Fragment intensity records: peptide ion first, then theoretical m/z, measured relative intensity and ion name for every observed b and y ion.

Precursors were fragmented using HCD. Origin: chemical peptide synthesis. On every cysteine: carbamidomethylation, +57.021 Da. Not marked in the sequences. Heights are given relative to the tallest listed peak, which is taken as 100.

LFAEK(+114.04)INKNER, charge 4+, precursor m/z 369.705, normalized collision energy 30
<660.342, 100> = y_5
<773.426, 73> = y_6
<418.204, 62> = y_3
<508.286, 53> = y_7^2
<608.326, 52> = y_9^2
<546.299, 40> = y_4
<387.217, 38> = y_6^2
<572.807, 37> = y_8^2
<175.119, 33> = y_1
<330.675, 24> = y_5^2
<304.162, 21> = y_2
<261.160, 20> = b_2
<273.653, 8> = y_4^2
<1015.564, 4> = y_7
<339.193, 3> = y_7^3
<461.239, 3> = b_4

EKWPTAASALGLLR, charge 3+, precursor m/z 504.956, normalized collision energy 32
<458.309, 100> = y_4
<571.393, 51> = y_5
<729.462, 27> = y_7
<642.430, 18> = y_6
<175.119, 9> = y_1
<401.287, 9> = y_3
<800.499, 8> = y_8
<942.468, 8> = b_9
<286.200, 5> = y_5^2
<288.203, 5> = y_2
<713.362, 5> = b_6
<444.224, 4> = b_3
<784.399, 4> = b_7
<258.145, 2> = b_2
<871.536, 2> = y_9
<541.277, 1> = b_4
<642.325, 1> = b_5

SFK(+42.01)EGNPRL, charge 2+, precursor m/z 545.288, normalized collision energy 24
<428.238, 100> = y_7^2
<685.363, 81> = y_6
<855.468, 56> = y_7
<556.320, 55> = y_5
<405.213, 43> = b_3
<385.256, 32> = y_3
<235.108, 18> = b_2
<501.772, 15> = y_8^2
<534.256, 13> = b_4
<499.299, 8> = y_4
<479.741, 7> = b_8^2
<705.320, 7> = b_6
<288.203, 2> = y_2
<591.277, 2> = b_5

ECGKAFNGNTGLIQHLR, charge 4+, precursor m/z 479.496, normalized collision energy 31
<553.320, 100> = y_4
<666.405, 72> = y_5
<425.262, 67> = y_3
<418.759, 44> = y_7^2
<469.283, 38> = y_8^2
<836.510, 30> = y_7
<175.119, 29> = y_1
<333.706, 28> = y_5^2
<554.815, 27> = y_10^2
<288.203, 26> = y_2
<390.248, 20> = y_6^2
<779.489, 14> = y_6
<611.836, 13> = y_11^2
<526.304, 12> = y_9^2
<542.634, 10> = y_15^3
<277.164, 9> = y_4^2
<937.558, 9> = y_8
<213.135, 7> = y_3^2
<685.370, 7> = y_12^2
<720.889, 7> = y_13^2
<290.081, 4> = b_2
<523.627, 3> = y_14^3

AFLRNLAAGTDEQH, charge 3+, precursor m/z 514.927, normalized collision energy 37
<156.077, 100> = y_1
<602.341, 67> = b_5
<715.425, 62> = b_6
<786.462, 46> = b_7
<686.274, 31> = y_6
<757.311, 31> = y_7
<528.205, 30> = y_4
<488.298, 18> = b_4
<413.178, 16> = y_3
<219.113, 15> = b_2
<629.253, 14> = y_5
<284.135, 13> = y_2
<358.216, 10> = b_6^2
<662.834, 7> = y_12^2
<857.499, 6> = b_8
<828.348, 5> = y_8
<914.521, 5> = b_9
<301.674, 4> = b_5^2
<315.130, 4> = y_5^2
<736.368, 2> = y_13^2
<332.197, 1> = b_3
<393.735, 1> = b_7^2
<606.292, 1> = y_11^2

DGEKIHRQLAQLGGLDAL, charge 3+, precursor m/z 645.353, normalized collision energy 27
<866.460, 100> = b_16^2
<752.405, 54> = b_14^2
<901.979, 46> = b_17^2
<132.102, 39> = y_1
<638.841, 28> = b_11^2
<808.947, 28> = b_15^2
<695.383, 27> = b_12^2
<203.139, 23> = y_2
<723.894, 16> = b_13^2
<574.812, 8> = b_10^2
<857.473, 5> = y_9
<318.166, 4> = y_3
<539.294, 4> = b_9^2
<543.277, 4> = b_5
<696.391, 4> = y_13^2
<1148.617, 3> = b_10
<1077.580, 1> = b_9

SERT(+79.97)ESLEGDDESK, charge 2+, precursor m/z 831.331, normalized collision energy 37
<234.145, 100> = y_2
<147.113, 40> = y_1
<478.214, 32> = y_4
<650.263, 32> = y_6
<363.187, 20> = y_3
<373.183, 17> = b_3
<1299.474, 17> = b_11
<1012.398, 15> = b_8
<1184.447, 14> = b_10
<979.421, 12> = y_9
<883.356, 10> = b_7
<217.082, 9> = b_2
<779.305, 9> = y_7
<554.197, 8> = b_4
<770.272, 7> = b_6
<1108.464, 7> = y_10
<1428.516, 7> = b_12
<593.241, 6> = y_5
<892.389, 6> = y_8
<442.181, 4> = b_7^2
<683.240, 4> = b_5
<1069.420, 4> = b_9

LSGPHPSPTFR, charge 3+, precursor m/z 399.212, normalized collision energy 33
<704.373, 100> = y_6
<541.773, 28> = y_10^2
<520.288, 11> = y_4
<841.432, 10> = y_7
<607.320, 9> = y_5
<175.119, 8> = y_1
<421.219, 7> = y_7^2
<498.257, 6> = y_9^2
<201.123, 3> = b_2
<352.690, 3> = y_6^2
<469.746, 3> = y_8^2
<260.648, 2> = y_4^2
<423.235, 2> = y_3
<322.187, 1> = y_2